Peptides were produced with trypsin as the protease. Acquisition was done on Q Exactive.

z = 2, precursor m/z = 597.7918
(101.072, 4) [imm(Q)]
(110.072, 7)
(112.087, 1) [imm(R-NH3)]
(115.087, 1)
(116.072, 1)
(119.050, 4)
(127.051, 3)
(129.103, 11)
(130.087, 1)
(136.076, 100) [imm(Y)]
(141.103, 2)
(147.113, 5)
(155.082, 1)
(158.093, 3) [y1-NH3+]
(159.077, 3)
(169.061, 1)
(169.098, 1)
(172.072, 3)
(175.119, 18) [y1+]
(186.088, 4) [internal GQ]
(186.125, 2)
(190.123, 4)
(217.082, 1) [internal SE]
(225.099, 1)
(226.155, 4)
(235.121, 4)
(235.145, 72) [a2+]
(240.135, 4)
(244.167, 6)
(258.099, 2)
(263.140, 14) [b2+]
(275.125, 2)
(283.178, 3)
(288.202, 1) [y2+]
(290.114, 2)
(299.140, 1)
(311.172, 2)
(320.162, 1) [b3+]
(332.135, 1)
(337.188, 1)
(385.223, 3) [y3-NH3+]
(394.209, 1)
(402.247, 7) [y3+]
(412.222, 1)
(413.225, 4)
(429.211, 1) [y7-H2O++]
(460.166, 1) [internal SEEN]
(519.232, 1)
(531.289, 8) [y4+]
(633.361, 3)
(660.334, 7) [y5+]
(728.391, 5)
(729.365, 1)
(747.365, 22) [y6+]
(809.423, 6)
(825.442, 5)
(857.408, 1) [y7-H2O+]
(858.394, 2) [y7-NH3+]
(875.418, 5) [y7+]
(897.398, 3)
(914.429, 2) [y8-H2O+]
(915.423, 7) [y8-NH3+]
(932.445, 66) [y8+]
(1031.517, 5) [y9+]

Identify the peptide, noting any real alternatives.
YVGQSEENIR
Match confidence: confident

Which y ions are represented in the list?
y1, y2, y3, y4, y5, y6, y7, y8 and y9.

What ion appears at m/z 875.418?
The annotation at m/z 875.418 is y7+, which stands for the last 7 residues (QSEENIR), charge 1+.

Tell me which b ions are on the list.
b2 and b3.

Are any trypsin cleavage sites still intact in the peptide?
Missed cleavages: none.